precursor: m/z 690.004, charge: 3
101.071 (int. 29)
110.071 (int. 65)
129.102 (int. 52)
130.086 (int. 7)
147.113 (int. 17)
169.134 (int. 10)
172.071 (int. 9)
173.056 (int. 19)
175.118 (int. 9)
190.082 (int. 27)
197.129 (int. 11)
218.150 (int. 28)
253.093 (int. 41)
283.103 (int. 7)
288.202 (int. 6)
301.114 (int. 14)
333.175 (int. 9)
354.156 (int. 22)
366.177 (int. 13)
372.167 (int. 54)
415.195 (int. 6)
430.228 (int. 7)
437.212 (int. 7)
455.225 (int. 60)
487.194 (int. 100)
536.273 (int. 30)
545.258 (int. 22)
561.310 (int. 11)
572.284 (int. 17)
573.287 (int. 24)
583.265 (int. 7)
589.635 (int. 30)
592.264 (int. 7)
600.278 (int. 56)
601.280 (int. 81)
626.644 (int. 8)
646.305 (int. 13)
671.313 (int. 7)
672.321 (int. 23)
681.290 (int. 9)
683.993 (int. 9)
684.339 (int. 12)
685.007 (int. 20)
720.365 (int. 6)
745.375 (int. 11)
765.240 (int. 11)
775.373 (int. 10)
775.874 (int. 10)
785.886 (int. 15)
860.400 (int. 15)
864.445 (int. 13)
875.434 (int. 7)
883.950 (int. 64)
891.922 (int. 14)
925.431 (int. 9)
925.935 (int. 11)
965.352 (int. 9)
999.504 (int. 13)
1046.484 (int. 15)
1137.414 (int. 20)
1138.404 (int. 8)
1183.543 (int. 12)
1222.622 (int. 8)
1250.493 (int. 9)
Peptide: DGQPVMKKHWDVTPDDAK via the M+1 peak (0.90)
Monoisotopic mass: 2065.9891 Da | Matched intensity: 38% | Protein: L-fucose isomerase (fucI, B2UN39) | Location: 407-424 | Precursor neutral mass: 2066.990 Da (M+1 peak)
Fragment annotation: 101.071 (imm(Q)); 110.071 (imm(H)); 129.102 (y1-18); 130.086 (y1-17); 147.113 (y1); 173.056 (b2); 218.150 (y2); 283.103 (b3-18); 301.114 (b3); 333.175 (y3); 545.258 (y5); 583.265 (y10-18^2); 589.635 (y15^3); 646.305 (y6); 683.993 (precursor-17^3); 720.365 (y12^2); 745.375 (y7); 785.886 (y13^2); 860.400 (y8); 875.434 (y15-17^2); 883.950 (y15^2); 925.431 (b16^2); 925.935 (b16^2 iso1); 1046.484 (y9); 1183.543 (y10)

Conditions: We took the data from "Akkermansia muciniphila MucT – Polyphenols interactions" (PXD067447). The sample originates from Akkermansia muciniphila ATCC BAA-835. Recorded for this sample: strain: MucT (ATCC BAA-835); material: cells; medium: basal medium; treatment: vehicle control; time: 21 h. The protease used was trypsin. The measurements used Orbitrap Exploris 480 as the mass spectrometer and HCD for fragmentation.